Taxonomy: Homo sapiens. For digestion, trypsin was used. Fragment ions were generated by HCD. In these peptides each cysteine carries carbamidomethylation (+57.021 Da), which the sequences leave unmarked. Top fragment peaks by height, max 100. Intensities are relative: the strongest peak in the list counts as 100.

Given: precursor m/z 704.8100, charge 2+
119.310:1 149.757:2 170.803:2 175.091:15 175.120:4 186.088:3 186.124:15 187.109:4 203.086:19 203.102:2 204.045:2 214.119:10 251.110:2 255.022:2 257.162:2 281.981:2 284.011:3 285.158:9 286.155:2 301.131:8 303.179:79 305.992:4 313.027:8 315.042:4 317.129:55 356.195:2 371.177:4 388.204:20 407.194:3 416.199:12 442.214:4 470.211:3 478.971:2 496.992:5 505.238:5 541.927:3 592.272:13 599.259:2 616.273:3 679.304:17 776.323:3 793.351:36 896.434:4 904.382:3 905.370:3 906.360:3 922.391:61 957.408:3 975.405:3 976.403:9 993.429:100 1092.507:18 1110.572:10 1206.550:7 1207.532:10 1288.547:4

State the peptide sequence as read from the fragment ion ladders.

The precursor at m/z 704.8100, charge 2+, has a neutral mass of 1407.605 Da.

y series, read from the C-terminus, starting from water plus a proton (19.018):
y1 175.120: +156.102 = R
y2 303.179: +128.059 = Q
y4 505.238: +202.059 = tentatively A + M, or D + S, order unknown
y5 592.272: +87.034 = S
y6 679.304: +87.032 = S
y7 793.351: +114.047 = N
y8 922.391: +129.040 = E
y9 993.429: +71.038 = A
y10 1092.507: +99.078 = V
y11 1206.550: +114.043 = N
How far from the last y ion to MH+? 202.06 = tentatively A + M, or D + S, order unknown

b series, reading in from the N-terminus, initial value a proton (1.007):
b2 203.086: +202.079 = tentatively A + M, or D + S, or T + T, order unknown
b3 317.129: +114.043 = N
b4 416.199: +99.070 = V
b6 616.273: +200.074 = tentatively A + E, order unknown
b 904.382: +288.109 = tentatively C(+57.02) + K, or C(+57.02) + Q, order unknown

Sequence with mass gaps: <gap 202.079>NVAENSS<gap 202.059>QR.

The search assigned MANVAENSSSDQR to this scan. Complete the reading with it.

202.079 Da is MA, whose residues add up to 202.078.
202.059 Da is SD, whose residues add up to 202.059.
Calculated mass 1407.605 Da; observed 1407.605 Da.

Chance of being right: 0.90
Peak assignments: y1 = 175.120, y2 = 303.179, y4 = 505.238, y5 = 592.272, y6 = 679.304, y7 = 793.351, y8 = 922.391, y9 = 993.429, y10 = 1092.507, y11 = 1206.550, b2 = 203.086, b3 = 317.129, b4 = 416.199, b6 = 616.273, b9 = 904.382, y2-NH3 = 286.155, y7-NH3 = 776.323, y8-NH3 = 905.370, y9-NH3 = 976.403, b5-NH3 = 470.211, b6-NH3 = 599.259, a2 = 175.091, a4 = 388.204, AN internal = 186.088, NV-CO internal = 186.124, NV internal = 214.119, ANV internal = 285.158, ANVA internal = 356.195